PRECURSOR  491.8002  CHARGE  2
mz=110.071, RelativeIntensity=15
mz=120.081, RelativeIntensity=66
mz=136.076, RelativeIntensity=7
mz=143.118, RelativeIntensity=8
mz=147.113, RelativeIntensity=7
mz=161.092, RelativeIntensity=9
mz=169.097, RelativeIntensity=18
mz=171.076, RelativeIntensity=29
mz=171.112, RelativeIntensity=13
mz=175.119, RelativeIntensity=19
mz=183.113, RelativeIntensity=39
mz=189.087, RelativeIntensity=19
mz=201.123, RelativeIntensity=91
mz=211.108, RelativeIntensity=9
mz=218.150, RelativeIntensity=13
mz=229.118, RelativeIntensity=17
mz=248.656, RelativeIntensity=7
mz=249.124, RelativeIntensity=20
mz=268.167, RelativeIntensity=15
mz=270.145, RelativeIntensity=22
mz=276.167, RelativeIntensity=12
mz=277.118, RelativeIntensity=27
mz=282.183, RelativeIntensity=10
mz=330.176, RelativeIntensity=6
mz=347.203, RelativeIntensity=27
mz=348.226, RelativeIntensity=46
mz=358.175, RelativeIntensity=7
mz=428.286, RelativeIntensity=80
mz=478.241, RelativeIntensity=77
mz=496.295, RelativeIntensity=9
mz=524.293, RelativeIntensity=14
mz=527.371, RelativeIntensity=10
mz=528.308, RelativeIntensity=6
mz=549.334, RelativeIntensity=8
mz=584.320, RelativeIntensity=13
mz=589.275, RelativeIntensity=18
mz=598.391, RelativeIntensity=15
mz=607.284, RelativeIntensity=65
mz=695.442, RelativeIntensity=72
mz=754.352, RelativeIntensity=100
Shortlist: {"STVPAVPLAK": "99%"}
Mods: none; Chemical formula: C45H79N11O13; Mass error: -0.0 ppm; Intensity explained: 40%; Backbone bonds with an ion: 6 of 9; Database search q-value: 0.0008; Termini: one end was not made by the enzyme; Order taken from the database: S1-T2, A5-V6, P7-L8
Explained peaks:
147.113 → y1
161.092 → a2
171.076 → b2-H2O
189.087 → b2
201.123 → y2-NH3
218.150 → y2
268.167 → internal VPA
270.145 → b3-H2O
282.183 → internal PLA
348.226 → y7++
428.286 → y4
598.391 → y6
695.442 → y7

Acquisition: Taxon: Bos taurus. Experimental condition: strain: Holstein; material: rumen epithelium. The digesting enzyme was trypsin. Fragmentation: HCD; instrument: Q Exactive HF.